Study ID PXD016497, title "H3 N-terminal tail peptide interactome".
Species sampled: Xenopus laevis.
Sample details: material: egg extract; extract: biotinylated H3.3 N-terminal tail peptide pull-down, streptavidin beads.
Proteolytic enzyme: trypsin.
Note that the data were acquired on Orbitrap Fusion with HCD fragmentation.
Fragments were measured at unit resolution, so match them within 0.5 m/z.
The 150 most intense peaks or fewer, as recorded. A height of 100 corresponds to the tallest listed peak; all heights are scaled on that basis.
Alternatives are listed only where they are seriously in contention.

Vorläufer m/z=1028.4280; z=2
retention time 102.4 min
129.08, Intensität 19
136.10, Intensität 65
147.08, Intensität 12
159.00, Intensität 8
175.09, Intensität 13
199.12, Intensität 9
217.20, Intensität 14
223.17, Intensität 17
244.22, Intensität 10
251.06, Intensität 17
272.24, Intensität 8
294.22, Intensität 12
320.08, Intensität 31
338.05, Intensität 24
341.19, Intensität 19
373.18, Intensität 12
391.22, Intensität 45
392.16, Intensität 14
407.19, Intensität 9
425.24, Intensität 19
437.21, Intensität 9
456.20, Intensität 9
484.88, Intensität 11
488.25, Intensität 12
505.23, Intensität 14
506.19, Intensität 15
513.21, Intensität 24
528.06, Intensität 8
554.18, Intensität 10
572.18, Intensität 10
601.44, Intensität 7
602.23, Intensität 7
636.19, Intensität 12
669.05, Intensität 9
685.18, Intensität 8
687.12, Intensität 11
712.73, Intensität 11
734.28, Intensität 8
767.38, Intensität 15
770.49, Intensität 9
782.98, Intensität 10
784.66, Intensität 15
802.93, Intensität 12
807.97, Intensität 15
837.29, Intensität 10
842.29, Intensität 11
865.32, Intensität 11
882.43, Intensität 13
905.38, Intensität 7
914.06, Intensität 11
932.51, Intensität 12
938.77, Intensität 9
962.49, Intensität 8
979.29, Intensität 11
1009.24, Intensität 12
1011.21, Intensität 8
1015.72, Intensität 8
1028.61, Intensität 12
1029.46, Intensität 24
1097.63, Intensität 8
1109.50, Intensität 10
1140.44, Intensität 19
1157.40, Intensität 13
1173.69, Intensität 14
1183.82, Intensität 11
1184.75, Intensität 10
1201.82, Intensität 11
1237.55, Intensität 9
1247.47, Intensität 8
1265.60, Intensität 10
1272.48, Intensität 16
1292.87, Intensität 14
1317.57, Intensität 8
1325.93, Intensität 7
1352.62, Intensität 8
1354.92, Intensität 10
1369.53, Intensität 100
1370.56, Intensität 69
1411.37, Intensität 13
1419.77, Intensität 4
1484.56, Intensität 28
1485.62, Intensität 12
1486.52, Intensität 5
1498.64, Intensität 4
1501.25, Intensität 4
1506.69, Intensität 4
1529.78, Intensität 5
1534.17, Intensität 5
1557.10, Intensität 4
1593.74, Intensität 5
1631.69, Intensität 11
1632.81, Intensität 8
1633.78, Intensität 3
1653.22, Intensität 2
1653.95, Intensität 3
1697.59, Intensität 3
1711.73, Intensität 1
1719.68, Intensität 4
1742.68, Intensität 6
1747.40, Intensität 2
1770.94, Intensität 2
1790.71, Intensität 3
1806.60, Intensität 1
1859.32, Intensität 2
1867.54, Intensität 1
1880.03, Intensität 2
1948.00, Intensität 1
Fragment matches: 129.08 (y1-H2O); 136.10 (imm(Y)); 147.08 (y1 or a2); 175.09 (b2); 294.22 (y2); 320.08 (b3-H2O); 338.05 (b3); 373.18 (y3-H2O); 391.22 (y3); 392.16 (y3 13C); 407.19 (b4-H2O); 425.24 (b4); 488.25 (y4-NH3); 505.23 (y4); 554.18 (b5-H2O); 572.18 (b5); 636.19 (y5); 685.18 (y11²⁺); 687.12 (b6); 767.38 (y6); 865.32 (y7-NH3); 882.43 (y7); 932.51 (y15-H2O²⁺); 1140.44 (y9-NH3); 1157.40 (y9 or b10-NH3); 1272.48 (y10); 1352.62 (y11-NH3); 1369.53 (y11); 1370.56 (y11 13C); 1484.56 (y12); 1485.62 (y12 13C); 1631.69 (y13); 1632.81 (y13 13C)
Peptide: SSYSFDPDQFDMMNPFK
Posterior probability: 99%
Mods: none
Mass error: +1.2 ppm
Intensity explained: 52%
Cleavages seen: 12 of 16
Measured neutral mass: 2054.841 Da
Stretches of unproven order: D8-F10, F16-K17